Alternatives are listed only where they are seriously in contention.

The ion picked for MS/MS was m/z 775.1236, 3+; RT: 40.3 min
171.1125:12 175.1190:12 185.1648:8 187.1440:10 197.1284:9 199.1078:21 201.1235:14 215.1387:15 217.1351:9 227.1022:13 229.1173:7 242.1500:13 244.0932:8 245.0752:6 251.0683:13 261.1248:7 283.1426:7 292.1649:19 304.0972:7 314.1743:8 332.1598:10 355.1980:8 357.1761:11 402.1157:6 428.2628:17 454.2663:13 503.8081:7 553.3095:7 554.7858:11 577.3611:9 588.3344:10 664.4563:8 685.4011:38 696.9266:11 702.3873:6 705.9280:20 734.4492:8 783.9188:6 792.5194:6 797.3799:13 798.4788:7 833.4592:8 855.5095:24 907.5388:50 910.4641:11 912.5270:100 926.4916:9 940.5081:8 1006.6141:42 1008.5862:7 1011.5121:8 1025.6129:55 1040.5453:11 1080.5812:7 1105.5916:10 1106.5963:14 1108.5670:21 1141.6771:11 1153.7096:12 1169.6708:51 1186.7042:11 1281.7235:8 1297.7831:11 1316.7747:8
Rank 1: ALRLPLQDVYKIGGIGTVPVGR at M+1
Confidence: 99%
Bonds covered: 12 of 21
Interpreted peaks:
171.1125 12 internal IG
175.1190 12 y1
185.1648 8 unknown
187.1440 10 unknown
197.1284 9 internal VP
199.1078 21 unknown
201.1235 14 internal TV
215.1387 15 unknown
217.1351 9 unknown
227.1022 13 unknown
229.1173 7 unknown
242.1500 13 internal LQ
244.0932 8 internal QD
245.0752 6 unknown
251.0683 13 unknown
261.1248 7 unknown
283.1426 7 unknown
292.1649 19 internal YK
304.0972 7 unknown
314.1743 8 unknown
332.1598 10 unknown
355.1980 8 internal GTVP
357.1761 11 internal LQD
402.1157 6 unknown
428.2628 17 y4
454.2663 13 b8++
503.8081 7 b9++
553.3095 7 unknown
554.7858 11 unknown
577.3611 9 y12++
588.3344 10 unknown
664.4563 8 b6
685.4011 38 y7
696.9266 11 b12-H2O++
702.3873 6 unknown
705.9280 20 b12++
734.4492 8 b13++
783.9188 6 unknown
792.5194 6 b7
797.3799 13 unknown
798.4788 7 y8
833.4592 8 unknown
855.5095 24 y9
907.5388 50 b8
910.4641 11 unknown
912.5270 100 y10
926.4916 9 unknown
940.5081 8 unknown
1006.6141 42 b9
1008.5862 7 y11-NH3
1011.5121 8 unknown
1025.6129 55 y11
1040.5453 11 unknown
1080.5812 7 unknown
1105.5916 10 unknown
1106.5963 14 unknown
1108.5670 21 unknown
1141.6771 11 a10
1153.7096 12 y12
1169.6708 51 b10
1186.7042 11 unknown
1281.7235 8 unknown
1297.7831 11 b11
1316.7747 8 y13

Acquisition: The sample comes from Pocillopora acuta. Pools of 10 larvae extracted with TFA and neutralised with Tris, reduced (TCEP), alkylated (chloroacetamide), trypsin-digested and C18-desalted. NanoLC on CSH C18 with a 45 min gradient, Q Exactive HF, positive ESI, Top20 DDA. Enzymatic digestion was performed using trypsin. Instrument: Q Exactive HF (fragmentation by HCD).